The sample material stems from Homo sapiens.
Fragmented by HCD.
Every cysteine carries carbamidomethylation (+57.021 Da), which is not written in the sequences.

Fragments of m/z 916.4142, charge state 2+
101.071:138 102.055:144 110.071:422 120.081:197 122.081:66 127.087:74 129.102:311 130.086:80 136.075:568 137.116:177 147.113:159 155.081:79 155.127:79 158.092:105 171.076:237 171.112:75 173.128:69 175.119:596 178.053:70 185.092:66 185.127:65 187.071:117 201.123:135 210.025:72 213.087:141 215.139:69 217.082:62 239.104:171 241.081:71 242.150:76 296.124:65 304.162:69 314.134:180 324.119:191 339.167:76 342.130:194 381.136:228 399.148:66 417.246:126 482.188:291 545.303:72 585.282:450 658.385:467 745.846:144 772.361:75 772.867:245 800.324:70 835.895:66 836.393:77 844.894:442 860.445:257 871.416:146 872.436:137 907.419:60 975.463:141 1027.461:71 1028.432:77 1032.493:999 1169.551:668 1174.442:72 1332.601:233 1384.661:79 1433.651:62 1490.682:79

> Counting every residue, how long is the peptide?
The peptide has 16 residues.

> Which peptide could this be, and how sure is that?
[Acetyl]-DPTGSYHGDSDLQLER [0.98]

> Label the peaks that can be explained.
imm(Q) (101.071), imm(E) (102.055), imm(H) (110.071), imm(Y) (136.075), y1-NH3 (158.092), y1 (175.119), int(LQ) (242.150), y2 (304.162), y3 (417.246), b5-H2O (482.188), y4 (545.303), y10^2 (585.282), y5 (658.385), b7 (800.324), y7 (860.445), y8 (975.463), y9 (1032.493), y10 (1169.551), b11 (1174.442), y11 (1332.601)